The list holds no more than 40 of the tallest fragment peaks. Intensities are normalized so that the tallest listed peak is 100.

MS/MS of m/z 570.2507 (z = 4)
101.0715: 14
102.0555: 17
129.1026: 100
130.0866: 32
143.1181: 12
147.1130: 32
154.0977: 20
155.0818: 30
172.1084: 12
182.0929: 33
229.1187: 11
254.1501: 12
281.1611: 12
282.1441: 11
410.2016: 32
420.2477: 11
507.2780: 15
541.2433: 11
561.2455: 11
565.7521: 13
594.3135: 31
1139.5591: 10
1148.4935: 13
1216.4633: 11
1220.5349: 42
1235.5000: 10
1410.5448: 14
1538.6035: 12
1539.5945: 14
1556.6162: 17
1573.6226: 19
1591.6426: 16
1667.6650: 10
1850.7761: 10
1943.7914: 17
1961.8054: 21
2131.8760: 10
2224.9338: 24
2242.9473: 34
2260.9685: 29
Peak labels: 147.1130 = y1 +K; 420.2477 = y4 +SSV; 507.2780 = y5 +S; 594.3135 = y6 +S; 1591.6426 = y14; 1850.7761 = y16 +MK; 1556.6162 = b13; 2131.8760 = b19; 129.1026 = y1-H2O; 130.0866 = y1-NH3; 1216.4633 = y11-H2O; 1573.6226 = y14-H2O; 1961.8054 = y17-H2O; 182.0929 = b2-H2O; 281.1611 = b3-H2O; 282.1441 = b3-NH3; 410.2016 = b4-H2O; 541.2433 = b5-H2O; 1410.5448 = b12-NH3; 1538.6035 = b13-H2O; 1539.5945 = b13-NH3; 1667.6650 = b14-NH3; 101.0715 = a1; 172.1084 = a2; 565.7521 = parent-H2O++++; 229.1187 = int. VE; 102.0555 = Imm-E
Sequence: QAVEMKNDKSEEEQSSSSVK with a calcium ion in place of two protons (+37.947 Da); the site is not settled
Assignment confidence: 0.40
Lower-ranked matches: anything else 0.60

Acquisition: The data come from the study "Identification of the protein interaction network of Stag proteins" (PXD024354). Taxon: Homo sapiens. Sample conditions: strain: HCT116 RAD21-mAID-mClover OsTIR1; material: chromatin-bound protein immunoprecipitate. Proteolysis was carried out with trypsin. The mass spectrometer was Q Exactive. Fragment m/z values are singly charged equivalents where a charge could be assigned, and as recorded otherwise.